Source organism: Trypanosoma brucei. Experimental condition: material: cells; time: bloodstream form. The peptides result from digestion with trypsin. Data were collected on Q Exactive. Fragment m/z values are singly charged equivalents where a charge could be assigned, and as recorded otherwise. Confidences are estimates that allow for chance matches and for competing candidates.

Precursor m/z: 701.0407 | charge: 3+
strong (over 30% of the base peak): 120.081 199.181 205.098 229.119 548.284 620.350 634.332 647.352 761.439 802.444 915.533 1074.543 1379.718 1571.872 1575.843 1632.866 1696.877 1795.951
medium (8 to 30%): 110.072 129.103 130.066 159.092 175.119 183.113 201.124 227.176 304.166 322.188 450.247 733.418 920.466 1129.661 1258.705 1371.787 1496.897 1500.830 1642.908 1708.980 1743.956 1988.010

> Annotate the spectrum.
  175.119 y1
  802.444 y6
  915.533 y7
  1129.661 y9
  1258.705 y10
  1371.787 y11
  1500.830 y12
  1571.872 y13
  1642.908 y14
  1743.956 y15
  1988.010 y17
  229.119 b2
  201.124 a2

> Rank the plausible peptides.
LDETAAELETLLQEEKLR - 99%

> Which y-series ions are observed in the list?
y1, y6, y7, y9, y10, y11, y12, y13, y14, y15 and y17.

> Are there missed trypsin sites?
1 in total, after K16.

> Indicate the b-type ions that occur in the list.
b2.

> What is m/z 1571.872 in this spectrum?
m/z 1571.872, ion y13, the last 13 residues (AELETLLQEEKLR), charge 1+.